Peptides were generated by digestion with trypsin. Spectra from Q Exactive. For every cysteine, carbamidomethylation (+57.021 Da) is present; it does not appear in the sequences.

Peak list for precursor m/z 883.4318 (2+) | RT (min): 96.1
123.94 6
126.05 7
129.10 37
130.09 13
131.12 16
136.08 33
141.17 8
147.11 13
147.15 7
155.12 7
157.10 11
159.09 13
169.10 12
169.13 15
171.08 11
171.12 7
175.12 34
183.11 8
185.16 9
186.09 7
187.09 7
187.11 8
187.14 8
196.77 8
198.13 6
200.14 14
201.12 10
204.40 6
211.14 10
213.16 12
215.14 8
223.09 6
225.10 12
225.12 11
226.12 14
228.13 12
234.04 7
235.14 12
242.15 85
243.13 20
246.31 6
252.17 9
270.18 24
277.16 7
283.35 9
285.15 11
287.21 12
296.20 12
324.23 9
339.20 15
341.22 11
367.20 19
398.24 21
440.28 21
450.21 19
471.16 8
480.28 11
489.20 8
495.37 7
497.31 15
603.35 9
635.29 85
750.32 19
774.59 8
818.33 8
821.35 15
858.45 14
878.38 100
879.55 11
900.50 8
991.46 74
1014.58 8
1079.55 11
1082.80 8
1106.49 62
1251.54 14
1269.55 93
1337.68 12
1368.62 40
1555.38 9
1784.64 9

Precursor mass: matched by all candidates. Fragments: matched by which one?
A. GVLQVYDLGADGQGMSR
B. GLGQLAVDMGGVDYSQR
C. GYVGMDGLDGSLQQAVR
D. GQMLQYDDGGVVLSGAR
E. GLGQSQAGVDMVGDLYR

A.

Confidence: confident, 99%
Fragment ions:
- 175.12: y1
- 450.21: y4
- 635.29: y6
- 750.32: y7
- 821.35: y8
- 878.38: y9
- 991.46: y10
- 1106.49: y11
- 1269.55: y12
- 1368.62: y13
- 157.10: b2
- 270.18: b3
- 398.24: b4
- 497.31: b5
- 1251.54: y12-H2O
- 252.17: b3-H2O
- 480.28: b5-NH3
- 129.10: a2
- 185.16: internal-VL-CO
- 186.09: internal-GQ
- 200.14: internal-QV-CO
- 213.16: internal-VL
- 228.13: internal-QV
- 242.15: internal-LQ
- 341.22: internal-VLQ
- 136.08: immonium Y